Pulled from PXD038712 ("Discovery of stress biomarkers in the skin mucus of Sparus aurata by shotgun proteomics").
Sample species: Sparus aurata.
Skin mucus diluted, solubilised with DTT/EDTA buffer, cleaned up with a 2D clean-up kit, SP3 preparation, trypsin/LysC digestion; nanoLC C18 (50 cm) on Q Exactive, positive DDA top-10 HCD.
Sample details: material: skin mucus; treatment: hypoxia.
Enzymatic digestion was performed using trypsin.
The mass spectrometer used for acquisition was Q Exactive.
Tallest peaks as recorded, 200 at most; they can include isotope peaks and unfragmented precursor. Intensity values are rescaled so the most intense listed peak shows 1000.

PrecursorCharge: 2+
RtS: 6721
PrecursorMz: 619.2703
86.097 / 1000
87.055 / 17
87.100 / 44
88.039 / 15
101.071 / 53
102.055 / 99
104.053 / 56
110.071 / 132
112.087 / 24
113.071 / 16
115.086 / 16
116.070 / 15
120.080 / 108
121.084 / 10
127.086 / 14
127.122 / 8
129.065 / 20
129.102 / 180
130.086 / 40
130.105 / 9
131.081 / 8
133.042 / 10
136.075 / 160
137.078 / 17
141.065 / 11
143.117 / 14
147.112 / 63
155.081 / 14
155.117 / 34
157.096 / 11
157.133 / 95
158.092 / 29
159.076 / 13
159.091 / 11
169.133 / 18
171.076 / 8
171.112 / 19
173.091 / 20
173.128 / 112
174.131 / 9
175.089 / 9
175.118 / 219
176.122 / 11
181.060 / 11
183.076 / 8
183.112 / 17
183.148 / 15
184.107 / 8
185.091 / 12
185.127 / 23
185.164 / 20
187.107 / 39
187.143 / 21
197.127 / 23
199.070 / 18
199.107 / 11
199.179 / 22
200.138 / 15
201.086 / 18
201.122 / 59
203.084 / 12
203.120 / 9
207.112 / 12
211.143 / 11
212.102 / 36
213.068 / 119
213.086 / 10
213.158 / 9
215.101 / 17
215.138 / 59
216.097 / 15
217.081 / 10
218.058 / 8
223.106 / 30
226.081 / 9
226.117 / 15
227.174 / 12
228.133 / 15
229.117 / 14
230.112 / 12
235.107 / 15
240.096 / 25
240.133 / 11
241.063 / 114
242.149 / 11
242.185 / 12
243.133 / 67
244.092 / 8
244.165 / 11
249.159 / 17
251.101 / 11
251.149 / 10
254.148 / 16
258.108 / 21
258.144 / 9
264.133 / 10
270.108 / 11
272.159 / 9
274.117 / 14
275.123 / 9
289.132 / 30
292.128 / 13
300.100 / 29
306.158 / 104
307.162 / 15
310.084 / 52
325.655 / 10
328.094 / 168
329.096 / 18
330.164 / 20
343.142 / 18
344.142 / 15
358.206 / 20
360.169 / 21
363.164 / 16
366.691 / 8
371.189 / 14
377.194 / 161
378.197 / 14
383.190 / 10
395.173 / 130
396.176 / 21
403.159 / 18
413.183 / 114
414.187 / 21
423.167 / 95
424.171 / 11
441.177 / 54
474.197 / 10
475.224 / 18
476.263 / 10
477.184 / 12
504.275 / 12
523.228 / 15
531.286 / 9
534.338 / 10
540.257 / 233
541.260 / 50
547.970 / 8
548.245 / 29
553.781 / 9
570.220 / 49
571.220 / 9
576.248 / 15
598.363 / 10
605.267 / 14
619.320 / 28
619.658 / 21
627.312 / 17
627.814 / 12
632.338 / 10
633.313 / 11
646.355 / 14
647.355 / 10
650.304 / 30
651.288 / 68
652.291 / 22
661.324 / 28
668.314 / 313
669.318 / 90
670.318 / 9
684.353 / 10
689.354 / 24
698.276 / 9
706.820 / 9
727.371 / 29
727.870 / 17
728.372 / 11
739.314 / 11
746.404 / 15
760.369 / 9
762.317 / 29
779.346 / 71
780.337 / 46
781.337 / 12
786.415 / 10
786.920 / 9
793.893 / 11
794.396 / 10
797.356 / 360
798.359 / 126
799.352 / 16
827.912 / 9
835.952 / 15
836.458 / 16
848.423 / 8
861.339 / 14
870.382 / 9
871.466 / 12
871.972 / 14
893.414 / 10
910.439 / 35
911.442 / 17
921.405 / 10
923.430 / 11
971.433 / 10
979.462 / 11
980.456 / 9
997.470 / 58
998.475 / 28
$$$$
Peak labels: 86.097: L/I immonium, 87.100: L/I immonium iso1, 101.071: Q immonium, 102.055: E immonium, 104.053: M immonium, 112.087: R-NH3 immonium, 136.075: Y immonium, 137.078: Y immonium iso1, 157.096: internal PS-CO, 158.092: y1-NH3, 173.128: internal SL-CO, 174.131: internal SL-CO iso1, 175.089: internal AM-CO, 175.118: y1, 176.122: y1 iso1, 183.112: internal SL-H2O, 185.091: internal PS, 201.122: internal SL, 203.084: internal AM, 207.112: internal YA-CO, 213.068: a2, 215.138: internal LE-CO, 230.112: internal EQ-CO, 235.107: internal YA, 240.096: internal EQ-H2O, 241.063: b2, 243.133: internal LE, 258.108: internal EQ, 264.133: internal QY-CO, 289.132: y2-NH3, 292.128: internal QY, 300.100: a3, 306.158: y2, 307.162: y2 iso1, 310.084: b3-H2O, 328.094: b3, 329.096: b3 iso1, 330.164: internal SLE, 360.169: y3-NH3, 363.164: internal QYA, 371.189: internal LEQ, 377.194: y3, 378.197: y3 iso1, 413.183: a4, 414.187: a4 iso1, 423.167: b4-H2O, 424.171: b4-H2O iso1, 441.177: b4, 523.228: y4-NH3, 540.257: y4, 541.260: y4 iso1, 570.220: b5, 571.220: b5 iso1, 651.288: y5-NH3, 652.291: y5-NH3 iso1, 668.314: y5, 669.318: y5 iso1, 670.318: y5 iso2, 698.276: b6, 779.346: y6-H2O, 780.337: y6-NH3, 781.337: y6-NH3 iso1, 797.356: y6, 798.359: y6 iso1, 861.339: b7, 893.414: y7-NH3, 910.439: y7, 911.442: y7 iso1, 979.462: y8-H2O, 997.470: y8, 998.475: y8 iso1
Interpretation: C[Pyro-carbamidomethyl]PSLEQYAMR
Confidence in the match: moderate, 75%
Could also be: -